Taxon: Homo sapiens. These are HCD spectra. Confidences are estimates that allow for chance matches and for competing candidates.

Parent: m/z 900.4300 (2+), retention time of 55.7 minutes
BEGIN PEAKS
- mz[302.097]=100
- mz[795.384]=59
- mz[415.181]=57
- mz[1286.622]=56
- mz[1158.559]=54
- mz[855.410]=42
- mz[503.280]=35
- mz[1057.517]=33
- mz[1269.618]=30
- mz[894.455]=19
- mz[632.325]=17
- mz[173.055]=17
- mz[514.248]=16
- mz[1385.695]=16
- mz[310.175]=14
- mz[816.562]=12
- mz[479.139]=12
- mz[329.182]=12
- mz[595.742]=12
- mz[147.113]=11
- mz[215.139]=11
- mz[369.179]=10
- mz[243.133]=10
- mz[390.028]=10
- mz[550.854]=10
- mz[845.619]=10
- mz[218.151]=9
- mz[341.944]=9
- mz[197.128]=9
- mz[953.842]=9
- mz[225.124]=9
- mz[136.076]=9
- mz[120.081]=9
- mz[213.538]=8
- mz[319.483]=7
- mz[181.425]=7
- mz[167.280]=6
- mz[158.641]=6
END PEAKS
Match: GDELVQTYVYEGVEAK
Match confidence: fairly confident, 90%
Lower-ranked matches: none close
Intensity explained: 70%
Neutral mass: 1798.845 Da
Interpreted peaks:
136.076	imm. Y
147.113	y1
173.055	b2
215.139	int(EL-CO)
218.151	y2
225.124	int(EL-H2O)
243.133	int(EL)
302.097	b3
329.182	y3-H2O
415.181	b4
503.280	y5
514.248	b5
632.325	y6
795.384	y7
894.455	y8
1057.517	y9
1158.559	y10
1286.622	y11
1385.695	y12